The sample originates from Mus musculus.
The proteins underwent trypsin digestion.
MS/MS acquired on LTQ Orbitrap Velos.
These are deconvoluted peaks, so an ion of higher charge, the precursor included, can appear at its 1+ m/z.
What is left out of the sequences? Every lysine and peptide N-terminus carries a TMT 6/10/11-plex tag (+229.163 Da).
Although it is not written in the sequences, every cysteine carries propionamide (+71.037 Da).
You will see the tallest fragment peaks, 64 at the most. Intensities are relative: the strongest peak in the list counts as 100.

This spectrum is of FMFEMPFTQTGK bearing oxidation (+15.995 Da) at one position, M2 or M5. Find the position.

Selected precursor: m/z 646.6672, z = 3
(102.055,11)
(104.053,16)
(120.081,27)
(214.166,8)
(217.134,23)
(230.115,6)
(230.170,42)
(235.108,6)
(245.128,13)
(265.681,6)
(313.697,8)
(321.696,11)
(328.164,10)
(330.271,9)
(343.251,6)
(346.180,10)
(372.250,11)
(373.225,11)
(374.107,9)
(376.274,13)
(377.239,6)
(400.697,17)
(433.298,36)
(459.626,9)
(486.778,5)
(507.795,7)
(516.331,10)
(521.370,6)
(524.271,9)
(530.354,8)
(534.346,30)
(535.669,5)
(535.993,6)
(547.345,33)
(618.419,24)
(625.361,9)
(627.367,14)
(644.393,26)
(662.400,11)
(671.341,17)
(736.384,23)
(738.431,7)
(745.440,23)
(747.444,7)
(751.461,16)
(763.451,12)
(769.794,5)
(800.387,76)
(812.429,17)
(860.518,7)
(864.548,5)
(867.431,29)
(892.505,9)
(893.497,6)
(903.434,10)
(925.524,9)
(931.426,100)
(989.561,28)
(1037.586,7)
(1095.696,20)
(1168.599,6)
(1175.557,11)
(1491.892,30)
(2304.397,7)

The modification lies on M2, hence FM[+15.9949]FEMPFTQTGK. b2 at 524.271, b3 at 671.341 and b4 at 800.387 will fit M2 but will not fit M5.

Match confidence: 0.99
Interpreted peaks: 102.055 (imm(E)), 104.053 (imm(M)), 120.081 (imm(F)), 217.134 (int PF-CO), 230.115 (int TQ), 230.170 (intact tag), 245.128 (int PF), 373.225 (y5-H2O^2+), 376.274 (y1), 377.239 (b1), 433.298 (y2), 516.331 (y3-H2O), 524.271 (b2), 534.346 (y3), 644.393 (y4-H2O), 662.400 (y4), 671.341 (b3), 736.384 (b4-CH4SO), 745.440 (y5-H2O), 763.451 (y5), 800.387 (b4), 867.431 (b5-CH4SO), 892.505 (y6-H2O), 893.497 (y6-NH3), 903.434 (a5), 931.426 (b5), 989.561 (y7-H2O), 1175.557 (b7)